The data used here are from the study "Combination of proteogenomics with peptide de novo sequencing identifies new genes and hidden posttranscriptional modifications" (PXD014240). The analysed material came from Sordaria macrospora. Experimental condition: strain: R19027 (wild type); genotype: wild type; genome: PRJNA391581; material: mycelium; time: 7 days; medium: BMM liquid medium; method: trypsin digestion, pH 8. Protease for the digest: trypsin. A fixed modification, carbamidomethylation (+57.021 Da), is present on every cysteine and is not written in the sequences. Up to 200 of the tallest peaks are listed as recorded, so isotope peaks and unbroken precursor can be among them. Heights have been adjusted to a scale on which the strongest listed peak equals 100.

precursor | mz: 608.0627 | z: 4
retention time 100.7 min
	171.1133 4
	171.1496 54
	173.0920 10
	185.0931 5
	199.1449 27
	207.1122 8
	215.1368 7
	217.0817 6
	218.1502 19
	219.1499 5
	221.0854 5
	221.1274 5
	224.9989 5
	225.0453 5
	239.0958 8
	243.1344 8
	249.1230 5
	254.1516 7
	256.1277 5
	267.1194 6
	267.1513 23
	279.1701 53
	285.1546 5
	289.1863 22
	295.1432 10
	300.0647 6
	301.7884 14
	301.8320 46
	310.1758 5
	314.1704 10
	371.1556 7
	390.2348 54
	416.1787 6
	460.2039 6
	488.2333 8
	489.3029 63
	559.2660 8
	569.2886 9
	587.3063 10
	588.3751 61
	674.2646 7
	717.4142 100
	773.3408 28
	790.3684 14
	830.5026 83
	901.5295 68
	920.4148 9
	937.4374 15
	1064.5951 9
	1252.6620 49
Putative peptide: VVDTTAAGDTFVGMYALEVVTAAK [99%]
Mods: none
Formula: C108H173N25O36S
Monoisotopic mass: 2428.2196 Da
Mass error: +0.9 ppm
Cleavages seen: 13 of 23
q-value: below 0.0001
From protein: Ribokinase (SMACR_01807, A0A8S9A899)
Stretches of unproven order: T4-A6, A7-V12, G13-M14, A23-K24
Annotated peaks: 171.1496 a2, 173.0920 internal TA, 199.1449 b2, 215.1368 internal LE-28, 217.0817 internal DT, 218.1502 y2, 221.1274 internal TF-28, 243.1344 internal LE, 249.1230 internal TF, 289.1863 y3, 314.1704 b3, 390.2348 y4, 489.3029 y5, 569.2886 b6-18, 587.3063 b6, 588.3751 y6, 717.4142 y7, 830.5026 y8, 901.5295 y9, 1064.5951 y10, 1252.6620 y12